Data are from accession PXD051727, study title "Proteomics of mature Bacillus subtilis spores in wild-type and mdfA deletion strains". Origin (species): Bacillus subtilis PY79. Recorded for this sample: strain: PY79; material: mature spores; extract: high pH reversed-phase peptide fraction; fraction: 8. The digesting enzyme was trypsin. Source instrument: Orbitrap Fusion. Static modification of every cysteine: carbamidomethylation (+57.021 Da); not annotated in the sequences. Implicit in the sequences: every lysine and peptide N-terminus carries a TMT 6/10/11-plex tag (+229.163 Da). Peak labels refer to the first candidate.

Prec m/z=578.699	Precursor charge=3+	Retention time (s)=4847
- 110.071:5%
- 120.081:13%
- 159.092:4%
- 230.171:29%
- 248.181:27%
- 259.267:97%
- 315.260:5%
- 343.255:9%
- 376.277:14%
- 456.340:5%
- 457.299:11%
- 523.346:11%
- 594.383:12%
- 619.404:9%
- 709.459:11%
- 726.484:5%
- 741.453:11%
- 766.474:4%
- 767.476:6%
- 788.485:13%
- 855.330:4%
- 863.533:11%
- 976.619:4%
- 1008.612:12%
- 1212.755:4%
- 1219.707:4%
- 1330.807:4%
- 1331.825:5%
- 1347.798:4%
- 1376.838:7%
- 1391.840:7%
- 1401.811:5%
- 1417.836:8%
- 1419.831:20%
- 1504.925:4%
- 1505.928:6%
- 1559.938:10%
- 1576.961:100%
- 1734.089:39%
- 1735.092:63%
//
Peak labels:
376.277  y1 +K
523.346  y2 +F
594.383  y3 +A
741.453  y4 +F
1008.612  y7 +PGI
1391.840  y10 +NIR
343.255  b1 +L
457.299  b2 +N
726.484  b4 +IR
709.459  b4-17
863.533  b6-17
976.619  b7-17
315.260  a1
1734.089  parent
120.081  imm(F)
230.171  cleaved tag
1735.092  parent iso1
Possible peptides:
1. LNIRPGIFAFK - confident
PTMs: only the fixed ones
Formula: C78[13C]8H138N18[15N]2O17
Calculated monoisotopic mass: 1733.0758 Da
Share of listed intensity explained: 43%
Backbone bonds with an ion: 7 of 10
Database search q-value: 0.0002
Precursor neutral mass: 1733.075 Da
Order taken from the database: I3-R4, P5-I7